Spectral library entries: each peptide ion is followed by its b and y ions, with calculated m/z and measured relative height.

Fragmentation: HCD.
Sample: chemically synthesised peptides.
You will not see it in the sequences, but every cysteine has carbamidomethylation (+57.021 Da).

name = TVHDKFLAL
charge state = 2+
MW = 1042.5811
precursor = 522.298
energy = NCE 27
# Mass, Int., ion
132.102, 19, y1
201.123, 18, b2
203.139, 12, y2
338.182, 12, b3
421.232, 6, b7^2
422.240, 100, y7^2
456.751, 22, b8^2
471.774, 6, y8^2
581.304, 2, b5
591.386, 3, y5
706.413, 14, y6
728.373, 4, b6
841.457, 9, b7
843.472, 24, y7

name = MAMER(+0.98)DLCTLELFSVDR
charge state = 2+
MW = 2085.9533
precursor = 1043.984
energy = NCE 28
# Mass, Int., ion
175.119, 22, y1
203.085, 47, b2
290.146, 28, y2
334.125, 23, b3
389.214, 13, y3
463.168, 31, b4
476.246, 74, y4
623.315, 59, y5
735.280, 13, b6
736.399, 53, y6
865.441, 61, y7
978.525, 35, y8
1079.573, 66, y9
1239.604, 100, y10
1351.569, 4, b11
1352.688, 44, y11
1467.715, 82, y12

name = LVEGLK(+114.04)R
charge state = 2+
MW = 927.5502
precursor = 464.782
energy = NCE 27
# Mass, Int., ion
175.119, 3, y1
213.160, 25, b2
342.202, 3, b3
358.706, 3, y5^2
408.240, 5, y6^2
417.257, 4, y2
530.341, 3, y3
587.362, 26, y4
716.405, 100, y5
815.473, 12, y6

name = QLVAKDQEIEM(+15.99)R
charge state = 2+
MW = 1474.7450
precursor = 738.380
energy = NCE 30
# Mass, Int., ion
175.119, 31, y1
242.150, 97, b2
322.154, 42, y2
341.218, 81, b3
412.255, 17, b4
451.197, 19, y3
532.756, 25, y8^2
564.281, 22, y4
568.274, 44, y9^2
617.808, 75, y10^2
651.324, 6, b11^2
655.377, 17, b6
674.350, 22, y11^2
693.324, 14, y5
821.382, 44, y6
936.409, 100, y7
1064.504, 61, y8
1135.541, 89, y9
1154.605, 8, b10
1234.610, 50, y10

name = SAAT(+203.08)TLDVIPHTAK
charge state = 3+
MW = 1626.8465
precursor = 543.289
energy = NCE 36
# Mass, Int., ion
147.113, 7, y1
159.076, 36, b2
218.150, 2, y2
230.114, 21, b3
319.198, 16, y3
456.257, 11, y4
497.290, 1, y9^2
553.309, 100, y5
666.393, 14, y6
735.396, 1, y12^2
741.378, 4, b13^2
765.462, 10, y7
880.489, 29, y8
993.573, 17, y9
1094.620, 12, y10

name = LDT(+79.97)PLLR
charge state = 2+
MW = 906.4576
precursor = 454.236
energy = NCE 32
# Mass, Int., ion
175.119, 15, y1
229.118, 17, b2
249.674, 25, y4^2
288.203, 14, y2
401.287, 20, y3
410.132, 7, b3
498.340, 100, y4
794.381, 11, y6

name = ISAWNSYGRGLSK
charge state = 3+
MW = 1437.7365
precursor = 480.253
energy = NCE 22
# Mass, Int., ion
201.123, 12, b2
434.238, 1, y8^2
491.259, 7, y9^2
584.299, 17, y10^2
619.817, 67, y11^2
663.333, 100, y12^2

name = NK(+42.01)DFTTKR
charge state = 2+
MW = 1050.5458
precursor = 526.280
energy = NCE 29
# Mass, Int., ion
175.119, 16, y1
285.156, 48, b2
303.214, 3, y2
326.692, 1, y5^2
384.206, 2, y6^2
400.183, 14, b3
404.262, 9, y3
469.259, 41, y7^2
505.309, 18, y4
547.251, 3, b4
652.378, 33, y5
767.405, 100, y6
937.510, 4, y7

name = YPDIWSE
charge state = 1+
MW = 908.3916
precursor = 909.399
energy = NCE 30
# Mass, Int., ion
148.060, 4, y1
261.123, 9, b2
376.150, 100, b3
421.172, 8, y3
489.234, 52, b4
675.314, 23, b5
746.336, 8, y6
762.346, 8, b6